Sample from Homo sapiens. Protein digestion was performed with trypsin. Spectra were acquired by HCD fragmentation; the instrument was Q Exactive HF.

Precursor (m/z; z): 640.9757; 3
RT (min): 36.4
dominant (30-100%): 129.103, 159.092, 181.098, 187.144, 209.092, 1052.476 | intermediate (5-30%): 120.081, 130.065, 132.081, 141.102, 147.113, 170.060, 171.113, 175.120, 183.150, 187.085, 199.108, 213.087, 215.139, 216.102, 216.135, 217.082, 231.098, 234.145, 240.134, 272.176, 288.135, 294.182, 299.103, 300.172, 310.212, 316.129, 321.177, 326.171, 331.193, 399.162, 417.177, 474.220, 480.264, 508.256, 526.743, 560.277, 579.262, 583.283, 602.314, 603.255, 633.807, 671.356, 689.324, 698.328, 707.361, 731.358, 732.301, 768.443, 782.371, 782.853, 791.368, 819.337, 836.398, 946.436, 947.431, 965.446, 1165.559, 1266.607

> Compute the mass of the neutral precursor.
Taking the proton mass 1.00728 off the m/z and then multiplying by 3 gives 1919.905 Da.

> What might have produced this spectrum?
EPIWETLSEEKEESKS, probability 99%

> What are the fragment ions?
159.092  immonium W
187.144  internal TL-28
199.108  a2
209.092  b2-18
213.087  internal ET-18
215.139  internal TL
216.135  y2-18
217.082  internal SE
231.098  internal ET
234.145  y2
272.176  internal IW-28
288.135  internal WE-28
300.172  internal IW
316.129  internal WE
321.177  y3
417.177  internal WET
474.220  y8-18^2
508.256  b4-18
526.743  y9^2
579.262  y5
583.283  y10^2
633.807  y11^2
689.324  y12-18^2
698.328  y12^2
707.361  y6
782.853  y13-17^2
791.368  y13^2
836.398  y7
947.431  y8-18
965.446  y8
1052.476  y9
1165.559  y10
1266.607  y11

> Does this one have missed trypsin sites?
Number missed: 2, directly after K11 and K15.

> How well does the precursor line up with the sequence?
Theoretical m/z 640.9739; mass error +2.7 ppm.